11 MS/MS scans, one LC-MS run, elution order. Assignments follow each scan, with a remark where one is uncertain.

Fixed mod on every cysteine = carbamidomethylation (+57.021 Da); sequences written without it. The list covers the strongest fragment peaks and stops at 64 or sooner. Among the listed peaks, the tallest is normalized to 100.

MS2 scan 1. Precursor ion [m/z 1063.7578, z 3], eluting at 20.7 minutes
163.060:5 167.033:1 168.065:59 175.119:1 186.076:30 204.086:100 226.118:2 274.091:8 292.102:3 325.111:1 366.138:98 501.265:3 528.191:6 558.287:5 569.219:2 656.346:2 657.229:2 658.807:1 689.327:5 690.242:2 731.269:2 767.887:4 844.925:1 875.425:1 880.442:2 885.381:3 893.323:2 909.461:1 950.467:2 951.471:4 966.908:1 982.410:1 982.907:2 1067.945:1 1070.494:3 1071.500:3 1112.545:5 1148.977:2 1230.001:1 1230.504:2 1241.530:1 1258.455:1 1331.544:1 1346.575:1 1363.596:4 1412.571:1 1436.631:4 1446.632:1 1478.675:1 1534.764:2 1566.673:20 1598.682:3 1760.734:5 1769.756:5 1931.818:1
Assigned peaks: 501.265: y4; 558.287: y5; 689.327: y6; 875.425: y8; 168.065: ox HexNAc-2H2O; 186.076: ox HexNAc-H2O; 204.086: ox HexNAc; 366.138: ox HexHexNAc; 528.191: ox Hex2HexNAc; 885.381: Y2++; 1363.596: Y0; 1566.673: Y1; 1769.756: Y2; 1931.818: Y3; 226.118: internal PQ
Peptide call: DVNCSVMGPQEK with an N-glycan of about 1826 Da, composition not settled
Reliability: strong

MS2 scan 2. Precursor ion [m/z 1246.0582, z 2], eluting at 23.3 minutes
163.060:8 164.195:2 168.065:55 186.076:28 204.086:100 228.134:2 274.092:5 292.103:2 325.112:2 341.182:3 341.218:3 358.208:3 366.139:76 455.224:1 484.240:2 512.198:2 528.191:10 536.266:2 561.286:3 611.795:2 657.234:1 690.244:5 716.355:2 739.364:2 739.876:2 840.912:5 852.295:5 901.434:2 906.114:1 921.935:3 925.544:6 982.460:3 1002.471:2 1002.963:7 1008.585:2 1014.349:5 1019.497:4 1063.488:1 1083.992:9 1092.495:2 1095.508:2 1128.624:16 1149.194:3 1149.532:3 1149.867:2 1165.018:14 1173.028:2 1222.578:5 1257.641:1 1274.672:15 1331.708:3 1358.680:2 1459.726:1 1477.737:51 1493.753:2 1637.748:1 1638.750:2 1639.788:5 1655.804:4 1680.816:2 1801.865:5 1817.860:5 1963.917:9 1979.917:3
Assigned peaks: 358.208: y3; 341.218: b3; 341.182: y3-NH3; 455.224: y4-NH3; 168.065: ox HexNAc-2H2O; 186.076: ox HexNAc-H2O; 204.086: ox HexNAc; 366.139: ox HexHexNAc; 512.198: ox HexHexNAcFuc; 528.191: ox Hex2HexNAc; 925.544: Y0; 1128.624: Y1; 1274.672: Y1+Fuc; 1331.708: Y2; 1477.737: Y2+Fuc; 1493.753: Y3; 1655.804: Y4; 1817.860: Y5; 228.134: internal LN
Peptide call: LLNINPNK carrying about 1566 Da of N-glycan of unsettled composition
Reliability: strong

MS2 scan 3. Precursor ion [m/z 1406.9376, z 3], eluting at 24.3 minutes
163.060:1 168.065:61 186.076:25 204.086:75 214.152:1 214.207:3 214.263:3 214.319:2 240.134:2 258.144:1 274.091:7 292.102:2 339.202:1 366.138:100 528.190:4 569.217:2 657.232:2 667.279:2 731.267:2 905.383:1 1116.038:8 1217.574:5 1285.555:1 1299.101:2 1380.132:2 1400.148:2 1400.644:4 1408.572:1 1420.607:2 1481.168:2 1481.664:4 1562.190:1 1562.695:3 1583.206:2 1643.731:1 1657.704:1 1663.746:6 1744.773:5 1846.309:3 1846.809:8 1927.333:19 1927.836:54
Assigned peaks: none made
Peptide call: unidentified

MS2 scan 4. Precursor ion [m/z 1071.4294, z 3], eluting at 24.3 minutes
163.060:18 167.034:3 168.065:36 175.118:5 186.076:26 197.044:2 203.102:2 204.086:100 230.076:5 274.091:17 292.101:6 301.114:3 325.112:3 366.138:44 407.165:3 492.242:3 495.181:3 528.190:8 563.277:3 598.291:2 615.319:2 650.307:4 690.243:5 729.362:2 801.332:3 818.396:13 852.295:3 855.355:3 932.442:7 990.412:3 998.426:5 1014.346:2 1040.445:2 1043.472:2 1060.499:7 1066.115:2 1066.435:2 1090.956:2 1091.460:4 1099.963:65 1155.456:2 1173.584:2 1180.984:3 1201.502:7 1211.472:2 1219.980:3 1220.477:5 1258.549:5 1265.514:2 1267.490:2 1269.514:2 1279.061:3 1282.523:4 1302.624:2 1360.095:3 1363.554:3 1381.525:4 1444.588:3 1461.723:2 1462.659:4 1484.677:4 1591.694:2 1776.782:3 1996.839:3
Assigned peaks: 175.118: y1; 615.319: y6; 729.362: y7; 230.076: b2; 301.114: b3; 1267.490: b11; 1381.525: b12; 598.291: y6-NH3; 168.065: ox HexNAc-2H2O; 186.076: ox HexNAc-H2O; 204.086: ox HexNAc; 366.138: ox HexHexNAc; 528.190: ox Hex2HexNAc; 801.332: Y2+++; 855.355: Y3+++; 998.426: Y0++; 1099.963: Y1++; 1201.502: Y2++; 1282.523: Y3++; 1363.554: Y4++; 1444.588: Y5++
Peptide call: NDAGSYECEIQNPASANR plus an N-glycan near 1216 Da; its composition is open
Reliability: strong

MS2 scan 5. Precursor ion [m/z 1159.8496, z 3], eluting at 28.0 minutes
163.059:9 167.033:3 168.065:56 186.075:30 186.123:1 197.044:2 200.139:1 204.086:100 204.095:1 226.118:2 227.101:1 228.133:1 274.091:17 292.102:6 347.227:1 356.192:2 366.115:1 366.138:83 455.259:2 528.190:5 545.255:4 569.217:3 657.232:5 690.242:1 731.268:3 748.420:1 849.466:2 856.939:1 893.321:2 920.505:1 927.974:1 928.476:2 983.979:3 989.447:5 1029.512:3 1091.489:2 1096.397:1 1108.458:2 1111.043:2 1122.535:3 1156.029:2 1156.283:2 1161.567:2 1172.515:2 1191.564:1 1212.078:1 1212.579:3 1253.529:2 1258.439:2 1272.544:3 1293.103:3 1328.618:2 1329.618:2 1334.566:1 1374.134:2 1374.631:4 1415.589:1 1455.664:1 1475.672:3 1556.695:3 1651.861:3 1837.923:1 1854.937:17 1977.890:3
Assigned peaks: 347.227: y3; 748.420: y7; 849.466: y8; 920.505: y9; 228.133: b2; 356.192: b3; 455.259: b4; 200.139: a2; 168.065: ox HexNAc-2H2O; 186.075: ox HexNAc-H2O; 204.086: ox HexNAc; 366.138: ox HexHexNAc; 528.190: ox Hex2HexNAc; 927.974: Y1++; 1029.512: Y2++; 1191.564: Y4++; 1651.861: Y0; 1854.937: Y1; 928.476: Y1++ isotope
Peptide call: NLQVYNATSNSLTVK, glycosylated (about 1826 Da of glycan, composition uncertain)
Reliability: strong

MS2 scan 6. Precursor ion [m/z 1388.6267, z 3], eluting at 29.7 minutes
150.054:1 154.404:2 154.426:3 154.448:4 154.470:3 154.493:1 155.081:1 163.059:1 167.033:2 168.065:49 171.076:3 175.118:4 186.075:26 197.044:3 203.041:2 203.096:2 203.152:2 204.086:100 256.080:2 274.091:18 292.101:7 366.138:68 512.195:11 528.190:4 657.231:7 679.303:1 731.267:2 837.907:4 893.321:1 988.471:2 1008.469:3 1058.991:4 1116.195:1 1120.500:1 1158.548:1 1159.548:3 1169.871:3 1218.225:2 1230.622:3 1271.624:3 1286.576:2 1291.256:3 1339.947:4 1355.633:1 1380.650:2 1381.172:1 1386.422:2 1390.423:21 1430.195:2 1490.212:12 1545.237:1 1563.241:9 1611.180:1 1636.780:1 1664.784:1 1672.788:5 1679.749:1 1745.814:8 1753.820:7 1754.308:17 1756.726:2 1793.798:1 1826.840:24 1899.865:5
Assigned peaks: 175.118: y1; 837.907: y14++; 1008.469: y17++; 1058.991: y18++; 168.065: ox HexNAc-2H2O; 186.075: ox HexNAc-H2O; 204.086: ox HexNAc; 366.138: ox HexHexNAc; 512.195: ox HexHexNAcFuc; 528.190: ox Hex2HexNAc; 1490.212: Y1++; 1563.241: Y1+Fuc++; 1664.784: Y2+Fuc++; 1672.788: Y3++
Peptide call: FVNVTVTPEDQCRPNNVCTGVLTR, glycosylated (about 1388 Da of glycan, composition uncertain)
Reliability: strong

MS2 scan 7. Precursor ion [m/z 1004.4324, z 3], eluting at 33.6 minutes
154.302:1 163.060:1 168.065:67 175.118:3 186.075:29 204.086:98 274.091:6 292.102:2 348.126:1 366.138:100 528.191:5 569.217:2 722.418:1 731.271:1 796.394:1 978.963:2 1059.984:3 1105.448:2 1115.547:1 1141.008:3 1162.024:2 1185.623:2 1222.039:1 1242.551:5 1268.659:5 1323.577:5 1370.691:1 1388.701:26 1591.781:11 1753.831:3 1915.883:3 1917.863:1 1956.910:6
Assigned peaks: 175.118: y1; 722.418: y6; 168.065: ox HexNAc-2H2O; 186.075: ox HexNAc-H2O; 204.086: ox HexNAc; 366.138: ox HexHexNAc; 528.191: ox Hex2HexNAc; 796.394: Y2++; 1185.623: Y0; 1388.701: Y1; 1591.781: Y2; 1753.831: Y3; 1915.883: Y4
Peptide call: SYNVTSVLFR carrying about 1826 Da of N-glycan of unsettled composition
Reliability: strong

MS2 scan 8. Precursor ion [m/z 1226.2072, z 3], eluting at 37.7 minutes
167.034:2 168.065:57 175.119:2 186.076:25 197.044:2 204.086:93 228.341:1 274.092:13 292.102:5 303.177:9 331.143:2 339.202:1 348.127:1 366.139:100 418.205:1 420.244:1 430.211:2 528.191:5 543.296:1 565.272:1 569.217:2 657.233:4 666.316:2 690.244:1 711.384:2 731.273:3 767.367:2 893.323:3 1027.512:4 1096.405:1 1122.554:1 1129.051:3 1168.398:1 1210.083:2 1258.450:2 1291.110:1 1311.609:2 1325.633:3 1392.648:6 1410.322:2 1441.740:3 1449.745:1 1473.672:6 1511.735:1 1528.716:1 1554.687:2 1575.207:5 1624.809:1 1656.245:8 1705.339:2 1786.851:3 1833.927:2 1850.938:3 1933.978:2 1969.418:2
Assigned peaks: 175.119: y1; 303.177: y3; 418.205: y4; 565.272: y5; 666.316: y6; 767.367: y7; 1122.554: y11; 331.143: b3; 430.211: b4; 543.296: b5; 168.065: ox HexNAc-2H2O; 186.076: ox HexNAc-H2O; 204.086: ox HexNAc; 366.139: ox HexHexNAc; 528.191: ox Hex2HexNAc; 1027.512: Y1++; 1129.051: Y2++; 1210.083: Y3++; 1291.110: Y4++; 1850.938: Y0
Peptide call: GLCVLSVGANLTTFDGAR carrying about 1826 Da of N-glycan of unsettled composition
Reliability: strong

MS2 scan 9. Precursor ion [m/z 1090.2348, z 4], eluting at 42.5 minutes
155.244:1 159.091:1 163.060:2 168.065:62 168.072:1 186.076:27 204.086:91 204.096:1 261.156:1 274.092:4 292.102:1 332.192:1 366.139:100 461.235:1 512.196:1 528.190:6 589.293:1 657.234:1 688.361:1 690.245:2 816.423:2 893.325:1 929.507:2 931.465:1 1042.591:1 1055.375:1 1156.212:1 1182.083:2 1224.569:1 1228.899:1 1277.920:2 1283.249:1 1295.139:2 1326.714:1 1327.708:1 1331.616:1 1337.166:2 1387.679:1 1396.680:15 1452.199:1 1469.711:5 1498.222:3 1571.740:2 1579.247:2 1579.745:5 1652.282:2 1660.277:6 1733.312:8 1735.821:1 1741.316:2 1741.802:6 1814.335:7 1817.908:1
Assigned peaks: 261.156: y2; 332.192: y3; 461.235: y4; 589.293: y5; 688.361: y6; 816.423: y7; 929.507: y8; 1042.591: y9; 1326.714: y11; 1817.908: y15; 168.065: ox HexNAc-2H2O; 186.076: ox HexNAc-H2O; 204.086: ox HexNAc; 366.139: ox HexHexNAc; 512.196: ox HexHexNAcFuc; 528.190: ox Hex2HexNAc; 1295.139: Y0++; 1396.680: Y1++; 1469.711: Y1+Fuc++; 1498.222: Y2++; 1579.247: Y3++; 1660.277: Y4++; 159.091: imm(W); 1327.708: y11 isotope; 1579.745: Y3++ isotope
Peptide call: LNWTAADQAYEHFIIQVQEANK plus an N-glycan near 1769 Da; its composition is open
Reliability: strong

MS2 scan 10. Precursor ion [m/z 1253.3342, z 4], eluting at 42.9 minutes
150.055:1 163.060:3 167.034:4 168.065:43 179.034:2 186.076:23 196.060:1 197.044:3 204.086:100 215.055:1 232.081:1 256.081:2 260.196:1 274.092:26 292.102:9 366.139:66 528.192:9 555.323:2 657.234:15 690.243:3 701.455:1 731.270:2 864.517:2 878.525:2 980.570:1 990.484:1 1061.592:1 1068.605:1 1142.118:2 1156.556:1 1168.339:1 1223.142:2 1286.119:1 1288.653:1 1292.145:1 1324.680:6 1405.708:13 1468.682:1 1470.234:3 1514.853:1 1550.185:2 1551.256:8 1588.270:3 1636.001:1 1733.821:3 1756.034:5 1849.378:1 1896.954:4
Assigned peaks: none made
Peptide call: no peptide assigned

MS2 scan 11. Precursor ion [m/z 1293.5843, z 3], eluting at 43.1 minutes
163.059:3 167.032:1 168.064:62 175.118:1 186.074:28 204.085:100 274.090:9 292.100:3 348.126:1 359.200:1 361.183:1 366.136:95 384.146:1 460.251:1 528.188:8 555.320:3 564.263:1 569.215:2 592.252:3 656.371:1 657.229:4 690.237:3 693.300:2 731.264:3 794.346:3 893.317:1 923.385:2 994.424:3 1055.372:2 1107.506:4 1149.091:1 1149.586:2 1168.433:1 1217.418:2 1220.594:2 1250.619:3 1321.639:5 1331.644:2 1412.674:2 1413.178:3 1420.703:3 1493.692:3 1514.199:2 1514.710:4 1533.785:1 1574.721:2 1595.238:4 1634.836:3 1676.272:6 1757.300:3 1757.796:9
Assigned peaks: 592.252: y5; 693.300: y6; 794.346: y7; 923.385: y8; 994.424: y9; 1107.506: y10; 1220.594: y11; 1321.639: y12; 1420.703: y13; 1533.785: y14; 1634.836: y15; 361.183: b3; 460.251: b4; 656.371: b6-H2O; 168.064: ox HexNAc-2H2O; 186.074: ox HexNAc-H2O; 204.085: ox HexNAc; 366.136: ox HexHexNAc; 528.188: ox Hex2HexNAc; 1149.091: Y1++; 1250.619: Y2++; 1331.644: Y3++; 1412.674: Y4++; 1493.692: Y5++; 1149.586: Y1++ isotope; 1413.178: Y4++ isotope
Peptide call: FVNVTIVTILAETTSDNEK plus an N-glycan near 1785 Da; its composition is open
Reliability: strong

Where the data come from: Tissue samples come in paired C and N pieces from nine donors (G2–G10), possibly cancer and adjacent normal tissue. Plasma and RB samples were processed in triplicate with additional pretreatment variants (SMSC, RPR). The enzyme used for digestion was trypsin. The method of fragmentation was HCD.